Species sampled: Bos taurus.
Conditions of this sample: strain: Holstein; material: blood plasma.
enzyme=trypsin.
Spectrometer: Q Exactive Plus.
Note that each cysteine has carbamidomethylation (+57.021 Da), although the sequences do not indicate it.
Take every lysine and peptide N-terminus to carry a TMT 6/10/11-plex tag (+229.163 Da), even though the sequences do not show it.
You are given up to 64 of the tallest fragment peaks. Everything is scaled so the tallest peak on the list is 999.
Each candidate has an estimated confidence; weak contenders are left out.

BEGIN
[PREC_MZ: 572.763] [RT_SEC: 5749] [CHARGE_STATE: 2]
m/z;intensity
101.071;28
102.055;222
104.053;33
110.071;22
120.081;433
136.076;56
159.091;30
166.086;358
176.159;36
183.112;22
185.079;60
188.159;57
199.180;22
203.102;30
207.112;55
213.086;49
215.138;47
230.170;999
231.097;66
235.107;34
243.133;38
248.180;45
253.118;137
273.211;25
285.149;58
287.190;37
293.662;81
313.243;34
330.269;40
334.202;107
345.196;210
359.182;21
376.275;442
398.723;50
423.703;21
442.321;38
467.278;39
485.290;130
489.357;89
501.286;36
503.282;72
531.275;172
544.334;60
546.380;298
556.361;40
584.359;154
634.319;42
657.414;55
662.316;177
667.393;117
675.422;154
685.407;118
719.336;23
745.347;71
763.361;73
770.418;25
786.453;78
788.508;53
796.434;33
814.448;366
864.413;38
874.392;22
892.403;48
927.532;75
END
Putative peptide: DWMTESF, 99%
Mods: only the fixed ones
Matched intensity: 47%
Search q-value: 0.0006
Organism: Bos taurus
Neutral mass: 1143.511 Da
Interpreted peaks:
102.055: E immonium
104.053: M immonium
120.081: F immonium
159.091: W immonium
166.086: y(1)
230.170: cleaved tag
235.107: y(2)-H2O
253.118: y(2)
345.196: b(1)
503.282: a(2)
531.275: b(2)
634.319: a(3)
662.316: b(3)
745.347: b(4)-H2O
763.361: b(4)
864.413: a(5)
874.392: b(5)-H2O
892.403: b(5)